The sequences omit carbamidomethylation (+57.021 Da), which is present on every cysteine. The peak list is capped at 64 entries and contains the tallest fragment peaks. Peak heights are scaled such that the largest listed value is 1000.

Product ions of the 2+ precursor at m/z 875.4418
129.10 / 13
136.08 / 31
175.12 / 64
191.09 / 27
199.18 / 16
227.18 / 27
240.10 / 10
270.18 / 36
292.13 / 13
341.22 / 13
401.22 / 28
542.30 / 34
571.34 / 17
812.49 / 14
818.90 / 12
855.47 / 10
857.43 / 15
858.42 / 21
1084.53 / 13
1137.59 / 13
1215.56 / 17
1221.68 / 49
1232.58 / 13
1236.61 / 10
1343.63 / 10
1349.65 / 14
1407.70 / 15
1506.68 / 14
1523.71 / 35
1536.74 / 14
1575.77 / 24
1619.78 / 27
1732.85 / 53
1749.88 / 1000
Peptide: ILYQMNEMGLRPER
Match confidence: 90%
Mods: none; Theoretical neutral mass: 1748.8702 Da; Mass error: -0.7 ppm; Matched intensity: 78%; Taxon: Streptomyces rimosus; Observed mass: 1748.869 Da
Ion assignments: 136.08 imm. Y, 175.12 y1, 199.18 a2, 227.18 b2, 401.22 y3, 818.90 y13++, 1084.53 y9-NH3, 1215.56 y10-NH3, 1232.58 y10, 1343.63 y11-NH3, 1349.65 b11, 1506.68 y12-NH3, 1523.71 y12, 1575.77 b13, 1619.78 y13-NH3, 1749.88 p

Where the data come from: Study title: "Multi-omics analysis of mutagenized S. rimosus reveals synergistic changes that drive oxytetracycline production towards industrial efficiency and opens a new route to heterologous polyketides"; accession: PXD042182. Organism: Streptomyces rimosus subsp. rimosus. Recorded for this sample: material: cells. Digestion: trypsin. Mass spectrometer: Q Exactive HF. These are deconvoluted peaks, so an ion of higher charge, the precursor included, can appear at its 1+ m/z.